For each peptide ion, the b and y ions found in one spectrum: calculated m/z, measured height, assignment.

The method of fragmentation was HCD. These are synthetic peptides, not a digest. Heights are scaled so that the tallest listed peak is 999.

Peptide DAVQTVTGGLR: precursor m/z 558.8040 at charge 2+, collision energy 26
175.119 | 39 y(1)
187.071 | 480 b(2)
252.150 | 6 y(5)^2
286.140 | 479 b(3)
288.203 | 15 y(2)
301.685 | 10 y(6)^2
345.224 | 50 y(3)
352.208 | 2 y(7)^2
402.246 | 280 y(4)
414.198 | 125 b(4)
416.238 | 240 y(8)^2
465.772 | 213 y(9)^2
501.291 | 7 y(10)^2
503.294 | 716 y(5)
515.246 | 129 b(5)
602.362 | 448 y(6)
614.314 | 35 b(6)
703.410 | 999 y(7)
715.362 | 24 b(7)
772.384 | 3 b(8)
829.405 | 5 b(9)
831.468 | 821 y(8)
930.537 | 63 y(9)
942.489 | 2 b(10)

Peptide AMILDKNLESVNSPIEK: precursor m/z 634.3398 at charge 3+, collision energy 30
147.113 | 644 y(1)
203.085 | 781 b(2)
316.169 | 404 b(3)
486.292 | 547 y(4)
544.280 | 137 b(5)
573.324 | 435 y(5)
687.367 | 999 y(6)
736.883 | 241 y(13)^2
786.418 | 524 b(7)
786.436 | 524 y(7)
793.425 | 680 y(14)^2
849.967 | 767 y(15)^2
873.468 | 740 y(8)
899.502 | 238 b(8)
1002.510 | 226 y(9)
1115.577 | 270 b(10)
1115.594 | 270 y(10)
1229.637 | 138 y(11)

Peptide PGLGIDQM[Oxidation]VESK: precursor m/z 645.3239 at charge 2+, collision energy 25
147.113 | 155 y(1)
155.081 | 594 b(2)
234.145 | 758 y(2)
268.166 | 461 b(3)
325.187 | 426 b(4)
363.187 | 199 y(3)
438.271 | 397 b(5)
462.256 | 64 y(4)
553.298 | 570 b(6)
568.287 | 339 y(10)^2
596.798 | 156 y(11)^2
609.291 | 66 y(5)
737.350 | 527 y(6)
828.392 | 44 b(8)
852.377 | 931 y(7)
927.460 | 74 b(9)
965.461 | 251 y(8)
1022.482 | 999 y(9)
1056.503 | 556 b(10)
1135.566 | 260 y(10)
1143.535 | 120 b(11)
1192.588 | 450 y(11)

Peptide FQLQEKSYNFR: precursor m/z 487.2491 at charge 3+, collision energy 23
175.119 | 41 y(1)
276.134 | 264 b(2)
389.218 | 29 b(3)
431.227 | 45 b(7)^2
436.230 | 52 y(3)
472.235 | 58 y(7)^2
536.265 | 121 y(8)^2
592.807 | 999 y(9)^2
599.294 | 27 y(4)
643.314 | 26 b(10)^2
646.320 | 27 b(5)
656.836 | 200 y(10)^2
686.326 | 62 y(5)
861.446 | 21 b(7)

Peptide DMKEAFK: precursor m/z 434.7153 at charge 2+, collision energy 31
147.113 | 545 y(1)
247.075 | 70 b(2)
288.128 | 8 b(5)^2
294.181 | 255 y(2)
311.682 | 179 y(5)^2
365.218 | 288 y(3)
375.170 | 35 b(3)
377.202 | 759 y(6)^2
494.261 | 649 y(4)
504.212 | 120 b(4)
575.249 | 190 b(5)
622.356 | 999 y(5)
722.318 | 58 b(6)
753.396 | 73 y(6)

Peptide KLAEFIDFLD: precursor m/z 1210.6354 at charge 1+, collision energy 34
242.186 | 109 b(2)
247.129 | 82 y(2)
313.223 | 202 b(3)
442.266 | 349 b(4)
589.334 | 734 b(5)
702.419 | 931 b(6)
817.445 | 999 b(7)
964.514 | 578 b(8)
1077.598 | 391 b(9)

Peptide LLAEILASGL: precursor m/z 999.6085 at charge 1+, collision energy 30
132.102 | 14 y(1)
189.123 | 19 y(2)
227.175 | 232 b(2)
276.155 | 70 y(3)
298.213 | 282 b(3)
347.193 | 37 y(4)
427.255 | 999 b(4)
460.277 | 53 y(5)
540.339 | 539 b(5)
573.361 | 22 y(6)
653.423 | 119 b(6)
724.460 | 50 b(7)
811.492 | 12 b(8)
868.514 | 10 b(9)
886.524 | 4 y(9)

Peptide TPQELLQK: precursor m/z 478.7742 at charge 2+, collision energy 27
147.113 | 88 y(1)
199.108 | 78 b(2)
251.173 | 3 y(4)^2
275.171 | 52 y(2)
327.166 | 11 b(3)
379.724 | 47 y(6)^2
388.255 | 49 y(3)
428.250 | 999 y(7)^2
456.209 | 31 b(4)
501.340 | 52 y(4)
569.293 | 49 b(5)
630.382 | 115 y(5)
682.377 | 43 b(6)
758.441 | 185 y(6)
810.436 | 19 b(7)
855.493 | 64 y(7)

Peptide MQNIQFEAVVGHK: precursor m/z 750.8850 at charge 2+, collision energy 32
147.113 | 154 y(1)
260.106 | 936 b(2)
284.172 | 231 y(2)
341.193 | 429 y(3)
374.149 | 999 b(3)
440.262 | 368 y(4)
739.410 | 307 y(7)
886.478 | 572 y(8)
1014.537 | 705 y(9)
1127.621 | 222 y(10)
1241.664 | 444 y(11)

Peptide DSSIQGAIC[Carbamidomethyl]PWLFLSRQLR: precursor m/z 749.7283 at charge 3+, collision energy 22
175.119 | 2 y(1)
203.066 | 17 b(2)
290.098 | 85 b(3)
403.182 | 117 b(4)
531.241 | 70 b(5)
588.262 | 19 b(6)
658.385 | 41 y(10)^2
659.299 | 21 b(7)
659.395 | 5 y(5)
738.401 | 175 y(11)^2
772.384 | 18 b(8)
794.943 | 201 y(12)^2
830.461 | 132 y(13)^2
858.972 | 999 y(14)^2
923.001 | 992 y(15)^2
979.543 | 62 y(16)^2
1023.059 | 34 y(17)^2

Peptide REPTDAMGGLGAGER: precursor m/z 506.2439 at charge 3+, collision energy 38
175.119 | 368 y(1)
181.095 | 33 y(3)^2
242.629 | 15 b(4)^2
245.124 | 54 y(5)^2
286.151 | 96 b(2)
361.183 | 148 y(3)
429.692 | 70 b(8)^2
432.220 | 160 y(4)
484.251 | 34 b(4)
489.242 | 923 y(5)
599.278 | 999 b(5)
602.326 | 109 y(6)
659.347 | 193 y(7)
670.315 | 684 b(6)
716.369 | 578 y(8)
801.356 | 60 b(7)
847.409 | 63 y(9)
858.377 | 50 b(8)
915.399 | 329 b(9)

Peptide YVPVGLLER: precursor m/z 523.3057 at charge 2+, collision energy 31
175.119 | 51 y(1)
263.139 | 103 b(2)
304.162 | 14 y(2)
360.192 | 5 b(3)
392.240 | 854 y(7)^2
417.246 | 61 y(3)
530.330 | 28 y(4)
587.351 | 817 y(5)
686.420 | 284 y(6)
783.472 | 999 y(7)
882.541 | 3 y(8)